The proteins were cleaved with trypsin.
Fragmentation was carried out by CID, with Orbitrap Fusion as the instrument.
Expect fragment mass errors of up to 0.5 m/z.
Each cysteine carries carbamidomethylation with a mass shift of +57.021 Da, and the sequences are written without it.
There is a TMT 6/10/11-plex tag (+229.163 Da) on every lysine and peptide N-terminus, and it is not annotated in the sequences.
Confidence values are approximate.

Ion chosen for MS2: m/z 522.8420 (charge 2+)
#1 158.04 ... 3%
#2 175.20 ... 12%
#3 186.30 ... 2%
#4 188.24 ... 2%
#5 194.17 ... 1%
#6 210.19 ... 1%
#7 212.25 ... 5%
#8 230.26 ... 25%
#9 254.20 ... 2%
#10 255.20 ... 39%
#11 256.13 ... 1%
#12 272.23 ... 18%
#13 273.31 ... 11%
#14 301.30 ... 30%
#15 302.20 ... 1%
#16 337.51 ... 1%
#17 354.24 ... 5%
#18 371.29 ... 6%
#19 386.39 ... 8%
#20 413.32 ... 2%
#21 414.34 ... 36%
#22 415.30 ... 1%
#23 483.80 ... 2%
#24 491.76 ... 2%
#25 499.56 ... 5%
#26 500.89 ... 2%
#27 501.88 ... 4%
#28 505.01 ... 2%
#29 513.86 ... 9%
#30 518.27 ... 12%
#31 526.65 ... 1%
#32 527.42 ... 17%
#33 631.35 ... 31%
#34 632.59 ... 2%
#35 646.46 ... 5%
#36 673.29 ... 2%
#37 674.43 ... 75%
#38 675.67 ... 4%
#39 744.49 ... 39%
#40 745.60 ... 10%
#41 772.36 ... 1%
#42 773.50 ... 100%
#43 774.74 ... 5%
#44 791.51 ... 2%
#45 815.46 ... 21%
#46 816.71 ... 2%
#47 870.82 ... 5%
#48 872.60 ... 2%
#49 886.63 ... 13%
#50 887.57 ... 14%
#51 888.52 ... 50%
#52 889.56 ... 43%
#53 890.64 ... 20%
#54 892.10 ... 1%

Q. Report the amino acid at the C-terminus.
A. Arginine (R).

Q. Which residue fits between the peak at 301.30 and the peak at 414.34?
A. Measured gap 113.04 versus residue mass 113.08: a match to leucine or isoleucine (L/I).

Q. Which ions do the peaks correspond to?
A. {"y1": 175.20, "y2": 272.23, "y3": 371.29, "y4": 518.27, "y5": 631.35, "y6": 744.49, "b1": 301.30, "b2": 414.34, "b3": 527.42, "b4": 674.43, "b5": 773.50, "y2-NH3": 255.20, "y3-NH3": 354.24, "a2": 386.39, "a3": 499.56, "a4": 646.46, "precursor-H2O++": 513.86, "b2 isotope": 415.30, "y6 isotope": 745.60}

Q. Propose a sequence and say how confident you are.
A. AILFVPR
Confidence in the match: 99%

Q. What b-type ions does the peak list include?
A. b1, b2, b3, b4 and b5.